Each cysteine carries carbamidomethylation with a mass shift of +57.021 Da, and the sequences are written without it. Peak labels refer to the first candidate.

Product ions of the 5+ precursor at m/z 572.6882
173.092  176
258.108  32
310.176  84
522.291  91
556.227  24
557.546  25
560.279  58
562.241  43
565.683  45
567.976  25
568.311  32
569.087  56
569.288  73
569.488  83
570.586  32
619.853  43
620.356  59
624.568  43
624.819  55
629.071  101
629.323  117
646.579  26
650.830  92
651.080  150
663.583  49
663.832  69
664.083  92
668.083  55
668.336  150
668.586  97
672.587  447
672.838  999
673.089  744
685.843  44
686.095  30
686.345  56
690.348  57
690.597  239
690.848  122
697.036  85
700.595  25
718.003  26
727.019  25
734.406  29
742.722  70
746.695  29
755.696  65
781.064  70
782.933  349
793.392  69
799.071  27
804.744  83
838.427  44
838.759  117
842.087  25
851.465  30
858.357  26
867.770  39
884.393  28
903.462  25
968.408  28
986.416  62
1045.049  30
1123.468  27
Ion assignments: 310.176 = y2 +YK, 619.853 = y10(2+), 734.406 = y12(2+) +TQ, 782.933 = y13(2+) +P, 522.291 = y13(3+), 851.465 = y14(2+) +H, 567.976 = y14(3+), 1045.049 = y18(2+), 697.036 = y18(3+), 742.722 = y19(3+) +H, 781.064 = y20(3+) +D, 804.744 = y21(3+) +A, 838.427 = y22(3+) +T, 173.092 = b2 +TA, 858.357 = b9, 569.087 = parent-18(5+), 569.288 = parent-17(5+), 568.311 = y14(3+) isotope, 569.488 = parent-17(5+) isotope, 620.356 = y10(2+) isotope, 838.759 = y22(3+) isotope
Best match: TASSTADHSATQHPTQPHRPSQLIYK (very likely)
Modified residues: none; Molecular formula: C122H191N39O41; Precursor mass error: -0.5 ppm; Bond coverage: 12 of 25; Measured neutral mass: 2858.405 Da; Stretches of unproven order: T1-A2, A10-Q12, T15-Q16, P17-I24, Y25-K26

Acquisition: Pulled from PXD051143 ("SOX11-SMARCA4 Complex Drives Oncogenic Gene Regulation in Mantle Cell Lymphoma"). Sample species: Homo sapiens. Sample details: strain: JVM2; material: nuclear protein extract; genotype: BioID2-SOX11 fusion; treatment: doxycycline 0.1 ug/mL and biotin 50 uM; time: 24 h; extract: streptavidin pull-down of biotinylated proteins. Digestion: trypsin. The mass spectrometer used was Orbitrap Fusion Lumos, with HCD as the fragmentation method.